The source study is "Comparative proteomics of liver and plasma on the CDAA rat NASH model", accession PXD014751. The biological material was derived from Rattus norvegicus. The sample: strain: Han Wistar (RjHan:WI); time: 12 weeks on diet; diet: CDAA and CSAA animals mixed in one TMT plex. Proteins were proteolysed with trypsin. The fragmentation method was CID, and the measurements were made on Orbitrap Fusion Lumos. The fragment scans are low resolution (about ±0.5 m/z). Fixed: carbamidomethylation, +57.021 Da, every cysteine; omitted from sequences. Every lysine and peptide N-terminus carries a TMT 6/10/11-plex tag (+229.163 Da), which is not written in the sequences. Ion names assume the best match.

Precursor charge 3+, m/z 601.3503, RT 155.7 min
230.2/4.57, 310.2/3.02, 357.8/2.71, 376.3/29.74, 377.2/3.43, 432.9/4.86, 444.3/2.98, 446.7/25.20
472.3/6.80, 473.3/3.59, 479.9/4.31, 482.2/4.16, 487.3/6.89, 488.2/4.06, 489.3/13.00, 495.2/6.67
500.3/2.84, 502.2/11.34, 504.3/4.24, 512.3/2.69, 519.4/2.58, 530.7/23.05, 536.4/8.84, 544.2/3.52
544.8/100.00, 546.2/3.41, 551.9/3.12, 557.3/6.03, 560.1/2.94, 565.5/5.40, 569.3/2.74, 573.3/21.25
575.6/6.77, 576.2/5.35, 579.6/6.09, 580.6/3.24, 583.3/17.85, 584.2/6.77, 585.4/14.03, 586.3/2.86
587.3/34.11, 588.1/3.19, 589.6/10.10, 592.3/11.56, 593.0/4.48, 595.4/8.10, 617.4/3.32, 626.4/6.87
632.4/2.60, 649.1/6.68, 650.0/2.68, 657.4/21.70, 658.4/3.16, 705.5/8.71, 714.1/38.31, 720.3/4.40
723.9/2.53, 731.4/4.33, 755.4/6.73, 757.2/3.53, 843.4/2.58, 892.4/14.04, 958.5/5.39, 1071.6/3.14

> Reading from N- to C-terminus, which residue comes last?
Lysine (K).

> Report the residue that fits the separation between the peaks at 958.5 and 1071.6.
Peak-to-peak difference 113.1; matches leucine or isoleucine (L/I), residue mass 113.1.

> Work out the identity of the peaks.
y1 +K (376.3); y2 +L (489.3); y3 +Q (617.4); y4 +N (731.4); y7++ +EDL (544.8); b3 +SGL (487.3); b6 +QVE (843.4); b7 +D (958.5); b8 +L (1071.6); b10++ +NQ (657.4); b11++ +L (714.1); y8-H2O++ (585.4); a4 (587.3); prec-H2O+++ (595.4); y1 M+1 (377.2)

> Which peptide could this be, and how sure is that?
SGLQVEDLNQLK
ID confidence: confident, 99%
Next best: none in contention